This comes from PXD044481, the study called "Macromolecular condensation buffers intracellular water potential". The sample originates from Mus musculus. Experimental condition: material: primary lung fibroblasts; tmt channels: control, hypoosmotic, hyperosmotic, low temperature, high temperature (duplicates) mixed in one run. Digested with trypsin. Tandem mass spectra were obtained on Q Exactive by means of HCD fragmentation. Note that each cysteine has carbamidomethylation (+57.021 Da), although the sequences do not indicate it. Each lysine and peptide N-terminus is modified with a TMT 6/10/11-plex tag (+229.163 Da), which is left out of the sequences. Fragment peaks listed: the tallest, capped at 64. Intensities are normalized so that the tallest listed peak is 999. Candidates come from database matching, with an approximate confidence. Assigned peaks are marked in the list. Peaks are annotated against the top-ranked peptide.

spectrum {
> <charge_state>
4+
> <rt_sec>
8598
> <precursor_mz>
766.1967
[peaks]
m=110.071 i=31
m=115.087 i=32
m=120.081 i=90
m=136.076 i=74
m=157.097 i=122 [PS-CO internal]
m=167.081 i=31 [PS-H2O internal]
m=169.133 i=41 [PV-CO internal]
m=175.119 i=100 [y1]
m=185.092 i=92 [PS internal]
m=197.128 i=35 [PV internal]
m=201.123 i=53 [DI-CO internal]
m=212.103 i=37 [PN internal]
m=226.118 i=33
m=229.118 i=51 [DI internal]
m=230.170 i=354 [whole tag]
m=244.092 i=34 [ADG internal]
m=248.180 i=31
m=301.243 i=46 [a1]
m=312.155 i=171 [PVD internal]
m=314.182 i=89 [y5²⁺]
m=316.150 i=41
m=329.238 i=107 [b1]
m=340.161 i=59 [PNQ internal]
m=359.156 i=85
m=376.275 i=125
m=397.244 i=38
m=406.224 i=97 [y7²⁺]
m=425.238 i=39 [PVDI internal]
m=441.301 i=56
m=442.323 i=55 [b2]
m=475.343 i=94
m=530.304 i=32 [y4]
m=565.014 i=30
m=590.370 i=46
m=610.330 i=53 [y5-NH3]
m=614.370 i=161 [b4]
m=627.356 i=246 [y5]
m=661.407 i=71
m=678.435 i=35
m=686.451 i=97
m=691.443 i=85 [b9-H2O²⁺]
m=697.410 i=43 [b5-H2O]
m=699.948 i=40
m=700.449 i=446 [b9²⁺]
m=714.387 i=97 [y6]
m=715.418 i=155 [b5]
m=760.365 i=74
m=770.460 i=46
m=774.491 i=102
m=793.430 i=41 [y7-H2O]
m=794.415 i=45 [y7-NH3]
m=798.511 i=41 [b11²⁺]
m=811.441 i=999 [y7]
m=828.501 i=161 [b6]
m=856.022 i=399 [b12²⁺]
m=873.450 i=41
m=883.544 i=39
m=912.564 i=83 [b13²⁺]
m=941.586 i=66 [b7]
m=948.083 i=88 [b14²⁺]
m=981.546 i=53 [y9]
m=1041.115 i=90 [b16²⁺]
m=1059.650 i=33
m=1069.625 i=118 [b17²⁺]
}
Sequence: VLGDTLLTKPVDIAADGLPSPNQLR (0.99)
Elemental formula: C131[13C]8H235N33[15N]2O41
Error: -0.4 ppm
Intensity explained: 79%
Cleavages seen: 18 of 24
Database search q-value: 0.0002
Protein: 1-phosphatidylinositol 4,5-bisphosphate phosphodiesterase gamma-1 (Plcg1, Q62077)
Protein's organism: Mus musculus
Measured neutral mass: 3060.758 Da